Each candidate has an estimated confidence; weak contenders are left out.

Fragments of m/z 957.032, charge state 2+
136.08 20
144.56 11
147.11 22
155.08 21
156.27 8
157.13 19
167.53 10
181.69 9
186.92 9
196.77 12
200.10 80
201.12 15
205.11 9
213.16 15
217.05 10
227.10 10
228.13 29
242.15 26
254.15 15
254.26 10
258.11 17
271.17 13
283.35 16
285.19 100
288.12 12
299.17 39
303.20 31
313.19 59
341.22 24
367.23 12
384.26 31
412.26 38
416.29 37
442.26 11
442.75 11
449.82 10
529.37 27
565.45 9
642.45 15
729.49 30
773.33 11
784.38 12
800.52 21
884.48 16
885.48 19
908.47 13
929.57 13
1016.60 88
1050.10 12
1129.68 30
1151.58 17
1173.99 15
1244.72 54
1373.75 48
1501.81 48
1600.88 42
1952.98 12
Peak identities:
147.11 y1 +K
303.20 y3 +GV
416.29 y4 +I
529.37 y5 +I
642.45 y6 +L
729.49 y7 +S
800.52 y8 +A
929.57 y9 +E
1016.60 y10 +S
1129.68 y11 +I
1244.72 y12 +D
1373.75 y13 +E
1501.81 y14 +Q
1600.88 y15 +V
200.10 b3 +AGA
313.19 b4 +I
412.26 b5 +V
784.38 b8 +QED
285.19 y3-H2O
384.26 a5
201.12 internal IS
213.16 internal IV
228.13 internal VQ
242.15 internal GAI
258.11 internal QE
288.12 internal SEA
341.22 internal IVQ
Rank 1: AGAIVQEDISEASLIIGVK
Match confidence: secure, 99%
Matched intensity: 70% | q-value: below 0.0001 | Species: Dicentrarchus labrax | Neutral mass: 1912.049 Da

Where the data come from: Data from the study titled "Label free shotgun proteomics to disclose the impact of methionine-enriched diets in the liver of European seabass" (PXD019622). Source species: Dicentrarchus labrax. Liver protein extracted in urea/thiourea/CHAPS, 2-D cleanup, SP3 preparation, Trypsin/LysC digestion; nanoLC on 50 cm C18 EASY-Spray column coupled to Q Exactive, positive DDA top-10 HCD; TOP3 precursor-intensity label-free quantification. Sample conditions: material: liver; time: 85 days of feeding. Protease for the digest: trypsin. Instrument of acquisition: Q Exactive.